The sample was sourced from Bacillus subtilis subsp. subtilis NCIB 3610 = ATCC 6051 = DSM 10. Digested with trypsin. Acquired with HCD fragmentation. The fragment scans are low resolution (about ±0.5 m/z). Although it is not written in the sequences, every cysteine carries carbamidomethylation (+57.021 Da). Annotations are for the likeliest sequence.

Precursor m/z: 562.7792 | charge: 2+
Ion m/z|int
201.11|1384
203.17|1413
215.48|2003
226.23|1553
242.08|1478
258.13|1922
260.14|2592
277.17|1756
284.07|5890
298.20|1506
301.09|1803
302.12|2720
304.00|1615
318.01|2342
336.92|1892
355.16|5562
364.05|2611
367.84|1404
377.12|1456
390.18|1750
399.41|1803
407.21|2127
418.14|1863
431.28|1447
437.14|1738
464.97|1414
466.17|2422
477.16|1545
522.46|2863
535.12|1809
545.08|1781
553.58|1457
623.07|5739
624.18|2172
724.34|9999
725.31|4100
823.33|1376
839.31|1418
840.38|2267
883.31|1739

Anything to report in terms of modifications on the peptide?
None to report.

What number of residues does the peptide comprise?
Peptide length = 10 residues.

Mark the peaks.
260.14 → y(2) +LK
407.21 → y(3) +F
724.34 → y(6) +TTD
823.33 → y(7) +V
302.12 → b(3) +EGD
242.08 → y(2)-H2O
390.18 → y(3)-NH3
284.07 → b(3)-H2O
553.58 → parent-H2O 2+
725.31 → y(6) iso1

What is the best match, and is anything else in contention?
EGDVTTDFLK - confident, 99%

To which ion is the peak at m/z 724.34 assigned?
The signal at m/z 724.34 corresponds to y(6), namely the last 6 residues (TTDFLK), charge 1+.

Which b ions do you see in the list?
b3.

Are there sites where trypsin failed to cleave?
No.